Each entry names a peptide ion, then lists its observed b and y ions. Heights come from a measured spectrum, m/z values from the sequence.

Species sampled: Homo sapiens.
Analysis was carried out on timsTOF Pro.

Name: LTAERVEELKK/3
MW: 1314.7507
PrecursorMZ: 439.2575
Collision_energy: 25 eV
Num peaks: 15
275.208 7 y2
286.164 19 b5++
388.292 20 y3
451.277 39 y7++
515.798 27 y8++
517.334 16 y4
551.317 87 y9++
585.330 14 b10++
601.841 100 y10++
646.377 15 y5
670.388 29 b6
745.445 15 y6
799.431 27 b7
928.473 19 b8
1030.589 13 y8

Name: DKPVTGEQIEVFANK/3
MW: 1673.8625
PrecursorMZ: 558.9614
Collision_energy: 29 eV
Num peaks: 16
244.129 39 b2
261.156 40 y2
428.214 46 b8++
440.250 26 b4
479.261 35 y4
541.298 40 b5
578.330 40 y5
598.320 6 b6
672.346 40 b12++
707.372 100 y6
727.362 53 b7
820.456 39 y7
855.421 41 b8
1097.547 38 b10
1134.579 17 y10
1196.616 47 b11

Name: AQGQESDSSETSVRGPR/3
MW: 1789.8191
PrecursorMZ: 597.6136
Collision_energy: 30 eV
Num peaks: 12
272.172 32 y2
386.725 40 y7++
451.246 35 y8++
485.294 25 y4
494.762 49 y9++
514.226 100 b5
538.278 99 y10++
595.792 53 y11++
639.308 55 y12++
703.829 46 y13++
767.858 13 y14++
796.369 70 y15++

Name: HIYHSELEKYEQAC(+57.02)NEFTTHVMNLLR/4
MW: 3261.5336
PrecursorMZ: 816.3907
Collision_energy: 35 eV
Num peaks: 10
251.150 49 b2
384.177 100 b6++
440.719 47 b7++
505.241 51 b8++
745.439 34 y6
779.370 47 b12++
817.893 53 y13++
882.498 56 y7
1009.474 39 b8
1063.493 55 y17++

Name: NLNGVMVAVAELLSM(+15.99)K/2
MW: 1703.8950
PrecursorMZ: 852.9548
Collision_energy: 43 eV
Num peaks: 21
228.134 77 b2
294.148 68 y2
342.177 55 b3
381.180 32 y3
399.199 63 b4
494.264 39 y4
498.267 88 b5
607.348 50 y5
629.308 56 b6
728.376 17 b7
736.391 43 y6
799.413 7 b8
807.428 80 y7
898.482 58 b9
906.496 47 y8
977.534 100 y9
1076.602 49 y10
1098.561 54 b11
1207.642 33 y11
1306.711 39 y12
1363.732 15 y13

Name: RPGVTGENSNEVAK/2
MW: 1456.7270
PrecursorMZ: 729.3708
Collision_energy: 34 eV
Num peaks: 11
218.150 86 y2
511.299 95 b5
560.304 100 y5
568.320 78 b6
647.336 91 y6
811.406 91 b8
898.438 39 b9
1012.481 67 b10
1141.523 50 b11
1240.592 91 b12
1311.629 53 b13

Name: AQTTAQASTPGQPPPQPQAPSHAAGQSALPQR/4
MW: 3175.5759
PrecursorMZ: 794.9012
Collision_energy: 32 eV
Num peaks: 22
301.151 54 b3
400.225 97 y7++
400.230 73 y3
402.198 100 b4
473.235 90 b5
513.314 49 y4
584.352 7 y5
601.294 59 b6
671.383 41 y6
672.331 55 b7
759.363 32 b8
799.442 54 y7
808.419 7 y16++
860.411 77 b9
920.974 65 y18++
927.501 31 y9
969.501 49 y19++
998.538 46 y10
1014.485 67 b11
1018.027 58 y20++
1125.549 72 b23++
1142.544 35 b12